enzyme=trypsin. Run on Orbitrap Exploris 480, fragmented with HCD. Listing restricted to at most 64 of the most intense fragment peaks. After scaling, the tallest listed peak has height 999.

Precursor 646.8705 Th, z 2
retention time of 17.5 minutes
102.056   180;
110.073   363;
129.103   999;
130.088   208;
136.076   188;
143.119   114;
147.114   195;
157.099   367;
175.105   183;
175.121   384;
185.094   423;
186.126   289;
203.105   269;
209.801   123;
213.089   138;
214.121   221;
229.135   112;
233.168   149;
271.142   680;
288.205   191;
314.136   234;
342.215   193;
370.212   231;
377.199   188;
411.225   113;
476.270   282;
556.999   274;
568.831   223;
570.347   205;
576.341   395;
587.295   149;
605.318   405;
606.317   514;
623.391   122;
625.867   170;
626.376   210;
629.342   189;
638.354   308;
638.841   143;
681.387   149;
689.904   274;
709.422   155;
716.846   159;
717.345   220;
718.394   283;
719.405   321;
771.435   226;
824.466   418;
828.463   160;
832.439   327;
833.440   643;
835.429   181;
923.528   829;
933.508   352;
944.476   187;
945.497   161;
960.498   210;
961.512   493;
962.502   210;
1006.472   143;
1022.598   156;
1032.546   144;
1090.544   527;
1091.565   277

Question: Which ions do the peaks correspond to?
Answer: a2 (129.103); y8 (923.528); b3 (271.142); y7 (824.466); b2 (157.099); parent-NH3(2+) (638.354); b4 (370.212); y10(2+) (568.831); y1-NH3 (130.088); y1 (147.114); a4 (342.215); imm Y (136.076); y9 (1022.598); y6 (709.422); y3 (411.225)

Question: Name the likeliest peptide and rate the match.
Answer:
1) GVNVVN[+0.9840]GKLTYK (0.98)